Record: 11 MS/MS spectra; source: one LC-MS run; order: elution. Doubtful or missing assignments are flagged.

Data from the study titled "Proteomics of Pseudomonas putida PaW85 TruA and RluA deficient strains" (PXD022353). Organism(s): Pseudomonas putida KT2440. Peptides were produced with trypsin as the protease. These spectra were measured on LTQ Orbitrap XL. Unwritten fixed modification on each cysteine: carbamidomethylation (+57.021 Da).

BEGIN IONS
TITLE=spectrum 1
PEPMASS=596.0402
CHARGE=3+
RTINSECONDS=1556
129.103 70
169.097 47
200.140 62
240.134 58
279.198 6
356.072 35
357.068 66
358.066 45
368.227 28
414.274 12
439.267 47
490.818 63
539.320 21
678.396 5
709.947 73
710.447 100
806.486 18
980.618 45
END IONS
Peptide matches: {"PAAKPAAAKPAAAKKPAVK": 0.70, "PAAAKPAAKPAAAKKPAVK": 0.20}
More than one sequence is compatible with the scan.
Precursor neutral mass: 1785.099 Da
Ion assignments (top candidate): 129.103 [y1-H2O] | 169.097 [b2] | 200.140 [int(AK)] | 240.134 [b3] | 368.227 [b4] | 414.274 [y4] | 439.267 [int(PAAAK)] | 490.818 [y10++] | 678.396 [b8] | 709.947 [y15++] | 710.447 [y15++ M+1] | 806.486 [b9] | 980.618 [y10]

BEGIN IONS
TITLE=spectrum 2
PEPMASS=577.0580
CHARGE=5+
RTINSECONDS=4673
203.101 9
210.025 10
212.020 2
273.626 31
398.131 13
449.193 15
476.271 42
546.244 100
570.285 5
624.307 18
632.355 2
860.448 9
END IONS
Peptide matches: {"TTLNGEGLQHEDGHSHMM[Oxidation]AGTIPNCR via the M+2 peak": 0.30, "TTLNGEGLQHEDGHSHM[Oxidation]MAGTIPNCR via the M+2 peak": 0.20, "TTLN[Deamidated]GEGLQHEDGHSHM[Oxidation]MAGTIPNCR via the M+1 peak": 0.05}
Precursor neutral mass: 2880.254 Da (M+2 peak)
Ion assignments (top candidate): 203.101 [b2] | 273.626 [y4++] | 449.193 [y3] | 546.244 [y4]

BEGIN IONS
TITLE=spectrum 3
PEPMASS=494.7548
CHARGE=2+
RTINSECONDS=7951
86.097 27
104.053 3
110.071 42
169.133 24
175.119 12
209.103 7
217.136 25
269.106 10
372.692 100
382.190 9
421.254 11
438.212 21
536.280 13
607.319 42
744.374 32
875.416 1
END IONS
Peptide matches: {"IMHADFVR": 0.99}
Bond coverage: 6 of 7
Precursor neutral mass: 987.495 Da
Cleavage: one end was not made by the enzyme
Stretches of unproven order: F6-V7
Ion assignments: 86.097 [imm(L/I)] | 104.053 [imm(M)] | 110.071 [imm(H)] | 175.119 [y1] | 209.103 [int(HA)] | 217.136 [a2] | 269.106 [int(MH)] | 372.692 [y6++] | 382.190 [b3] | 421.254 [y3] | 438.212 [y7++] | 536.280 [y4] | 607.319 [y5] | 744.374 [y6] | 875.416 [y7]

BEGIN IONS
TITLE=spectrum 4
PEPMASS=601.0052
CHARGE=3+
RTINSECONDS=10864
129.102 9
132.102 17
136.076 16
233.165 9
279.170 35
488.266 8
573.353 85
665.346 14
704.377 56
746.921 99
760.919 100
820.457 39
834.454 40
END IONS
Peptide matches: {"VGVRFPEGTRPGPGLFL via the M+2 peak": 0.60}
Precursor neutral mass: 1799.994 Da (M+2 peak)
Ion assignments: 129.102 [a2] | 132.102 [y1] | 279.170 [y2] | 704.377 [b14++] | 760.919 [b15++] | 834.454 [b16++]

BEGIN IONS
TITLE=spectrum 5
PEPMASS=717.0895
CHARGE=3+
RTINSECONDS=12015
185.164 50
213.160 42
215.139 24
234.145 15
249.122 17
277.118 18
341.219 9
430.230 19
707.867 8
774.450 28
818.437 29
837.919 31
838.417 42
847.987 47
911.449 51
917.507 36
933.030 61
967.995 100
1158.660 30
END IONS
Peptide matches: {"LGIGLFSVSQITHHVVIISK via the M+1 peak": 0.90}
Bond coverage: 5 of 19
Precursor neutral mass: 2148.247 Da (M+1 peak)
Stretches of unproven order: L1-I3, S7-I18, S19-K20
Ion assignments: 234.145 [y2] | 341.219 [b4] | 430.230 [int(SQIT)] | 774.450 [y14++] | 847.987 [y15++] | 933.030 [y17++]

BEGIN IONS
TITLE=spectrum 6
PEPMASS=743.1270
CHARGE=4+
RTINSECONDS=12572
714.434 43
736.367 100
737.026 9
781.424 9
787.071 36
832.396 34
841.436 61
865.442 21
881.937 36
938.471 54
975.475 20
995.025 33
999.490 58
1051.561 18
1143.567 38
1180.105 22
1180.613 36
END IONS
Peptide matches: {"AAMTAYGAELILVTKEEGMEGARDLAEK via the M+2 peak": 0.90}
Bond coverage: 7 of 27
Precursor neutral mass: 2968.479 Da (M+2 peak)
Stretches of unproven order: A1-A5, G7-E9, T14-K28
Ion assignments: 787.071 [y22+++] | 832.396 [y15++] | 841.436 [y23+++] | 881.937 [y16++] | 938.471 [y17++] | 995.025 [y18++] | 1051.561 [y19++] | 1180.105 [y22++] | 1180.613 [y22++ M+1]

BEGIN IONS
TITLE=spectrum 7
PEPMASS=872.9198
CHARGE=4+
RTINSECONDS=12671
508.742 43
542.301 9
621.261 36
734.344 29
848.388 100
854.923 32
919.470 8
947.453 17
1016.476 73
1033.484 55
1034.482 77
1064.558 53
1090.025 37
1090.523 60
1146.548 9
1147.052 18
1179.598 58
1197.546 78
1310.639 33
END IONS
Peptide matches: {"RGEYDLNVSYLIDNQSGQAWN[Deamidated]GNMFAQLKR": 0.85}
Bond coverage: 11 of 29
Precursor neutral mass: 3487.650 Da
Stretches of unproven order: R1-D5, D13-Q15, S16-W20, G22-R30
Ion assignments: 508.742 [b9-H2O++] | 621.261 [b5] | 734.344 [b6] | 848.388 [b7] | 854.923 [y15++] | 947.453 [b8] | 1016.476 [b9-H2O] | 1033.484 [y18++] | 1034.482 [b9] | 1064.558 [y9] | 1090.025 [y19++] | 1090.523 [y19++ M+1] | 1146.548 [y20++] | 1147.052 [b20-NH3++] | 1179.598 [y10] | 1197.546 [b10] | 1310.639 [b11]

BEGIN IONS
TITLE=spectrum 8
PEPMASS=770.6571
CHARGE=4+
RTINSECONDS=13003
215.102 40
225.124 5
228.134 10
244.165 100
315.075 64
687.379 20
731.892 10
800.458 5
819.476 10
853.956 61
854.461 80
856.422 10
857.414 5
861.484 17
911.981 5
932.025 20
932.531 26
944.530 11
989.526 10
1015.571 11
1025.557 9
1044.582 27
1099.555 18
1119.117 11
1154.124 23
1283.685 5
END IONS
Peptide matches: {"DVINACVAWYVRPPKPIPAWVVMGDPK via the M+1 peak": 0.60}
Precursor neutral mass: 3078.599 Da (M+1 peak)
Ion assignments: 215.102 [b2] | 244.165 [y2] | 1025.557 [y18++] | 1099.555 [y10] | 1154.124 [y20++]

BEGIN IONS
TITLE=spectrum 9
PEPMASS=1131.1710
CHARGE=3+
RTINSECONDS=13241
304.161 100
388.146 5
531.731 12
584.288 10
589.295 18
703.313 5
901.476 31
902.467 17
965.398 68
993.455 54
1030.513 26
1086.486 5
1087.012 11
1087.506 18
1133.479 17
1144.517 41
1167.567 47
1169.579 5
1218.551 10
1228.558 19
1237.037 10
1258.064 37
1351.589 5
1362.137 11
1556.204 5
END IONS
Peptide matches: {"YDPATQLEDADWSDNSTSNLHEALQGLDER via the M+1 peak": 0.70, "YDPAVQ[Deamidated]LEDADWSDNSTSNLHEALQGLDER via the M+2 peak": 0.15}
Precursor neutral mass: 3390.491 Da (M+1 peak)
Ion assignments (top candidate): 304.161 [y2] | 584.288 [y10++] | 589.295 [y5] | 901.476 [y8] | 993.455 [y18++] | 1030.513 [y9] | 1086.486 [y19++] | 1167.567 [y10] | 1237.037 [y22++]

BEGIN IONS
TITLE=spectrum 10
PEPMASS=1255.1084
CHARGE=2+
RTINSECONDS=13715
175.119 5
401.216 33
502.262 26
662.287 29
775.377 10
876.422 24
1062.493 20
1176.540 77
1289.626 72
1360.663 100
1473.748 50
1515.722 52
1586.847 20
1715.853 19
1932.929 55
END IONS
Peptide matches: {"VAQNYGCELLALNWTLCTPER via the M+1 peak": 0.98}
Bond coverage: 14 of 20
Precursor neutral mass: 2508.202 Da (M+1 peak)
Stretches of unproven order: V1-Y5, G6-C7, P19-E20
Ion assignments: 175.119 [y1] | 401.216 [y3] | 502.262 [y4] | 662.287 [y5] | 775.377 [y6] | 876.422 [y7] | 1062.493 [y8] | 1176.540 [y9] | 1289.626 [y10] | 1360.663 [y11] | 1473.748 [y12] | 1586.847 [y13] | 1715.853 [y14] | 1932.929 [y16]

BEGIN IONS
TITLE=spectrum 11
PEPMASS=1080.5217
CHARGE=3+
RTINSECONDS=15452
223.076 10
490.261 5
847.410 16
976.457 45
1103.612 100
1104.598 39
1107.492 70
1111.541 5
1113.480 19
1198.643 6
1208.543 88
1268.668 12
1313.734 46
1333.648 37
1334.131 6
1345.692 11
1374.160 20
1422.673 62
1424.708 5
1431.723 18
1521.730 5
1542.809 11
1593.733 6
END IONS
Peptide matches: {"SIVTYEGELENAGPGQAVTLTMEDEIDISR via the M+2 peak": 0.55}
Precursor neutral mass: 3238.543 Da (M+2 peak)
Ion assignments: 490.261 [y4] | 847.410 [y7] | 976.457 [y8] | 1107.492 [y9] | 1208.543 [y10] | 1422.673 [y12] | 1521.730 [y13]